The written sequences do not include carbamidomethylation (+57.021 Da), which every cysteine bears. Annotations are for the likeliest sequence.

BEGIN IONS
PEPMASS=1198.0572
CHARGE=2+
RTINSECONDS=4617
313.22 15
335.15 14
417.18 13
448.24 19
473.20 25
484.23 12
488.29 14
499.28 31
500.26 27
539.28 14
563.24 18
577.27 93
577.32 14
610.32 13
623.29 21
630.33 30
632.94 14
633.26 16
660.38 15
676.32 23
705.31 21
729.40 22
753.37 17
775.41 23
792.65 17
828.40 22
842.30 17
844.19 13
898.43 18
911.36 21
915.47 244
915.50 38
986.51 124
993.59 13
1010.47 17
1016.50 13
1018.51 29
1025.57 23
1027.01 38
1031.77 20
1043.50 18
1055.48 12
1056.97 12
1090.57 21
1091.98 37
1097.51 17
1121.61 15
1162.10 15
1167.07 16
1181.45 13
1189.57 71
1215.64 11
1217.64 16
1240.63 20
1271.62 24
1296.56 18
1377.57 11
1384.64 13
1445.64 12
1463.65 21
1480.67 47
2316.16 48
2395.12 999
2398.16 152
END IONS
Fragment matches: 335.15 = y2, 448.24 = y3, 577.27 = y4, 915.47 = y7, 986.51 = y8, 1271.62 = y11, 1091.98 = y20^2, 775.41 = b8, 1296.56 = b13, 1480.67 = b15, 898.43 = y7-NH3, 539.28 = b6-H2O, 610.32 = b7-H2O, 1189.57 = p-NH3^2, 2395.12 = p
Assignment: LVATDGAFSM[Oxidation]DGDIAPLQEICR
Confidence: 90%
Molecular formula: C101H163N27O36S2
Source protein: 2-amino-3-ketobutyrate coenzyme A ligase, mitochondrial (GCAT, Q0P5L8)
Position in protein: 198-219
Stretches of unproven order: L1-V2, A3-F8, S9-D11, G12-D13, P16-Q18, C21-R22

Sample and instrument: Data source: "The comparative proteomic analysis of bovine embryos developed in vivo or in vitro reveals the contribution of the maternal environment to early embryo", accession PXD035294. Origin (species): Bos taurus. Recorded for this sample: material: pool of 4 embryos; time: 8-12 cell stage. Digestion was done with trypsin. For these measurements the instrument was timsTOF.